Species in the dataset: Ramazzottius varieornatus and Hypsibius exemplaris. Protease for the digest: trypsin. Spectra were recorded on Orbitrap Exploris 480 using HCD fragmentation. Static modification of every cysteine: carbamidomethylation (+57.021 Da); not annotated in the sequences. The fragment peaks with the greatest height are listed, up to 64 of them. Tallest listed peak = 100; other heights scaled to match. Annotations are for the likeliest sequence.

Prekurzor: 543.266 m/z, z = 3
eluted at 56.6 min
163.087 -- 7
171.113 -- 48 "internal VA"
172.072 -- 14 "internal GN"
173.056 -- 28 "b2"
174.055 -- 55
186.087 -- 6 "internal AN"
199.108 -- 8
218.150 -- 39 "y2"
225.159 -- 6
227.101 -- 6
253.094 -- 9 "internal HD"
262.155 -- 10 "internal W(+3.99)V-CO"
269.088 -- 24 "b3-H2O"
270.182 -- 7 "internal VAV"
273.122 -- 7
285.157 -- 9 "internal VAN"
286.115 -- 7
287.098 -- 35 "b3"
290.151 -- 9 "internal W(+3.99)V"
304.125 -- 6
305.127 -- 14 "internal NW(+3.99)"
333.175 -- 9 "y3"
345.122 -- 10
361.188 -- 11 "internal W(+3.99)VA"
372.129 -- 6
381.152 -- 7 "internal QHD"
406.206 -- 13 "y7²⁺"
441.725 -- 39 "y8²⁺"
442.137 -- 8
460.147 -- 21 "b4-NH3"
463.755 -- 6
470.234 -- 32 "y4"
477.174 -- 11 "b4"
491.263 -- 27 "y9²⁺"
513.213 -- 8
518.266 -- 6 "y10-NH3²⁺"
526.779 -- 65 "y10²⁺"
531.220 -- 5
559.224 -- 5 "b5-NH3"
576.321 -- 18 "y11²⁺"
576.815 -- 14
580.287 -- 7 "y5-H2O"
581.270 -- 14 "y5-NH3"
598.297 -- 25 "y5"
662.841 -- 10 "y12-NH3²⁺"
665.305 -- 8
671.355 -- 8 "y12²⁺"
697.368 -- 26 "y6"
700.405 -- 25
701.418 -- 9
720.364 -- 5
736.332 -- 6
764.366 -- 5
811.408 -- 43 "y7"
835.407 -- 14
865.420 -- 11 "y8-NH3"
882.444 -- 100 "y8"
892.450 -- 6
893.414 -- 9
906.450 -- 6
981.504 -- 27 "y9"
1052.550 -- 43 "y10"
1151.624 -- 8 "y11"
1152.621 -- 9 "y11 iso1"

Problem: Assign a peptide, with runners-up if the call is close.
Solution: DGNW(+3.99)VAVANVQHDAK, 90%

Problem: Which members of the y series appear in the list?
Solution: y2, y3, y4, y5, y6, y7, y8, y9, y10, y11 and y12.

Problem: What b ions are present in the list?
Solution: b2, b3 and b4.

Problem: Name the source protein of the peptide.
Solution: Malate dehydrogenase, cytoplasmic (BV898_17938, A0A9X6RN12, Hypsibius exemplaris), residues 207 to 221.